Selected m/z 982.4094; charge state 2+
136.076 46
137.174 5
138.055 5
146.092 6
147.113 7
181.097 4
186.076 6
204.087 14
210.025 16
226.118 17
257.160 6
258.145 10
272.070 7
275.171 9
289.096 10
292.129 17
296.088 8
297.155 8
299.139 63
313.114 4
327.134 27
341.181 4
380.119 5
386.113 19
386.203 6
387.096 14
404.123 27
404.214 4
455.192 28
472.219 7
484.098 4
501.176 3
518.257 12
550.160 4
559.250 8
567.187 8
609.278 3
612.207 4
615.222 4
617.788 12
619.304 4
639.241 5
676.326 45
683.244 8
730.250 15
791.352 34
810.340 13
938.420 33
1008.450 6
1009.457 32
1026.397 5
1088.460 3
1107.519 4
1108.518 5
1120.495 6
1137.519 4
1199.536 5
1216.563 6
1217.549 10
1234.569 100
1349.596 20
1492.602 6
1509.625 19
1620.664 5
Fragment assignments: [(1234.569, "y11"), (299.139, "a2"), (136.076, "Imm-Y"), (676.326, "y6"), (791.352, "y7"), (938.420, "y8"), (1009.457, "y9"), (455.192, "b3"), (404.123, "QC[Carbamidomethyl]D internal"), (327.134, "b2"), (1349.596, "y12"), (1509.625, "y13"), (292.129, "YQ internal"), (226.118, "PQ internal"), (730.250, "b5"), (810.340, "y14-H2O^2"), (617.788, "y11^2"), (518.257, "y4"), (1217.549, "y11-NH3"), (289.096, "QC[Carbamidomethyl] internal"), (258.145, "y2-NH3"), (275.171, "y2"), (559.250, "PQAFD internal"), (297.155, "PQA internal"), (567.187, "YQC[Carbamidomethyl]D internal"), (147.113, "y1"), (386.203, "y3-H2O"), (257.160, "y2-H2O"), (1216.563, "y11-H2O"), (1120.495, "y10-NH3"), (1492.602, "y13-NH3"), (1620.664, "y14-NH3"), (1026.397, "b8"), (619.304, "y5"), (615.222, "b4"), (404.214, "y3"), (1137.519, "y10"), (609.278, "y11-NH3^2"), (501.176, "QC[Carbamidomethyl]DP internal")]
ID: YYQC[Carbamidomethyl]DPQAFDGTNEQK
Match confidence: 99%
Modifications: carbamidomethylation on C4; Formula: C84H118N22O31S; Precursor mass error: -0.6 ppm; Precursor neutral mass: 1962.804 Da

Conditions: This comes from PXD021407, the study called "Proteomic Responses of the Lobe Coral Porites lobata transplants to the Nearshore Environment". The biological source of the sample is Porites lobata. Reciprocal transplant experiment with lobe coral colonies from a polluted nearshore site and a less polluted offshore site, testing whether the populations are locally adapted. Fragments of three colonies per population were back- or cross-transplanted for 30 days (4 origin-by-site treatments) and the coral host proteome was compared. Protease used: trypsin. Recorded with HCD fragmentation (instrument: Q Exactive).